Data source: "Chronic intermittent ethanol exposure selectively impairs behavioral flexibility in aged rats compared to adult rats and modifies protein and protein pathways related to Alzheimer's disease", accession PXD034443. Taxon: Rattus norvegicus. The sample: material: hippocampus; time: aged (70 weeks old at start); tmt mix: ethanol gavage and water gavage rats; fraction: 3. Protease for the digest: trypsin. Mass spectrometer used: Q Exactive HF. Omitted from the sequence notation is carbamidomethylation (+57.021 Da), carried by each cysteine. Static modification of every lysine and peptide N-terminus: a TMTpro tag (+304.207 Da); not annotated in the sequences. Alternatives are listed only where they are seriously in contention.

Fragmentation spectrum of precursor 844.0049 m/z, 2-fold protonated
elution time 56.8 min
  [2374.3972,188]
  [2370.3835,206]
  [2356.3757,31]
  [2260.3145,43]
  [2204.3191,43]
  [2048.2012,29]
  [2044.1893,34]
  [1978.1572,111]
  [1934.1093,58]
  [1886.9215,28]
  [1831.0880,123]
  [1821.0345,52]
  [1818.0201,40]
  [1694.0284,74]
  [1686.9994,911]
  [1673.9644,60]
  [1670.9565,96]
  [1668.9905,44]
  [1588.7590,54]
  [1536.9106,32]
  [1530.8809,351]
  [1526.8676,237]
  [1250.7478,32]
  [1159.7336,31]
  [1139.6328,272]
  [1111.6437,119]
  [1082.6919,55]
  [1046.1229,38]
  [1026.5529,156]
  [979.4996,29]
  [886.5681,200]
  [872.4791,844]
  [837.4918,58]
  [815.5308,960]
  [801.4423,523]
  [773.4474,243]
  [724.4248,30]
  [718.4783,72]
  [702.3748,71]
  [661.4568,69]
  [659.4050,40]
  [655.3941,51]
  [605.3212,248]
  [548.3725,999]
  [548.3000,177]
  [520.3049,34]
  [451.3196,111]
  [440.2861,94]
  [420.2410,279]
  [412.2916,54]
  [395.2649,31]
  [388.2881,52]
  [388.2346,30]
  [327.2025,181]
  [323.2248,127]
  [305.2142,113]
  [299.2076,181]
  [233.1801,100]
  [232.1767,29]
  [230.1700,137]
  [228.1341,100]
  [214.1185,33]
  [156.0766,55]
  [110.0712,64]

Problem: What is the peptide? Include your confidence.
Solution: DQGPVAPGLPK (prob. 99%)

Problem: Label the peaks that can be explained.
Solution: 305.2142 -> intact tag | 420.2410 -> b1+ | 451.3196 -> y1+ | 520.3049 -> a2+ | 548.3000 -> b2+ | 548.3725 -> y2+ | 605.3212 -> b3+ | 661.4568 -> y3+ | 702.3748 -> b4+ | 718.4783 -> y4+ | 773.4474 -> a5+ | 801.4423 -> b5+ | 815.5308 -> y5+ | 872.4791 -> b6+ | 886.5681 -> y6+ | 1026.5529 -> b8+ | 1082.6919 -> y8+ | 1111.6437 -> a9+ | 1139.6328 -> b9+ | 1250.7478 -> y10-NH3+ | 1686.9994 -> p+

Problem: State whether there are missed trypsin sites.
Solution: Missed sites: 0.

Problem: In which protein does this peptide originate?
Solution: Microtubule-associated protein 6 (Map6, Q63560), residues 635 to 645.